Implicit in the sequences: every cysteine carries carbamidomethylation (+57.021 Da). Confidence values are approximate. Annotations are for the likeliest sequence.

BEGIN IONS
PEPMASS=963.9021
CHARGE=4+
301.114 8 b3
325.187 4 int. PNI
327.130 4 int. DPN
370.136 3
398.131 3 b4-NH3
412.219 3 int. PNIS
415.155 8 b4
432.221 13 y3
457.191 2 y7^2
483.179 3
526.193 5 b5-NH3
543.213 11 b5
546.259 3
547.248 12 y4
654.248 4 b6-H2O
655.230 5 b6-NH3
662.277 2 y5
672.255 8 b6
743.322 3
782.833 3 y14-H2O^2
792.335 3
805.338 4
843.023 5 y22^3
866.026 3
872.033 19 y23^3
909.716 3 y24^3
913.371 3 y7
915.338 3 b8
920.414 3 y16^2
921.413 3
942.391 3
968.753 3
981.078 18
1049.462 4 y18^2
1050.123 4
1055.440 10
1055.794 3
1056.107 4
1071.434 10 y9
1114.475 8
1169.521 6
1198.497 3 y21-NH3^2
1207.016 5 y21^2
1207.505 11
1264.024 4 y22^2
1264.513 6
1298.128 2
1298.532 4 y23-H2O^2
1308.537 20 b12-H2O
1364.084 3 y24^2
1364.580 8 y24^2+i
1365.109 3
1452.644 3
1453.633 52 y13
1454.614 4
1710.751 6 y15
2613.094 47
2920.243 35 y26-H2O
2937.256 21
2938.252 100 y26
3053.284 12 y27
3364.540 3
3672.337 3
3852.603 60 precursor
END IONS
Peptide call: DQGNQEQDPNISNGEEEEEKEPGEVGTHNDN[Deamidated]QER (confidence 0.98)
Modifications: deamidation on N31
Theoretical neutral mass: 3851.5862 Da
Source protein: SPARC-like protein 1 (SPARCL1, Q14515)
Stretches of unproven order: D1-G3, P9-N10, G14-E16, K20-E21, P22-V25, G26-T27, H28-N29, Q32-R34

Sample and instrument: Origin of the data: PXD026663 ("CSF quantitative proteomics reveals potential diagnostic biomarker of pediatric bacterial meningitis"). This one is from Homo sapiens. Cleavage enzyme: trypsin. The instrument was Q Exactive. Fragment peaks have been charge-reduced to 1+ wherever their charge could be determined.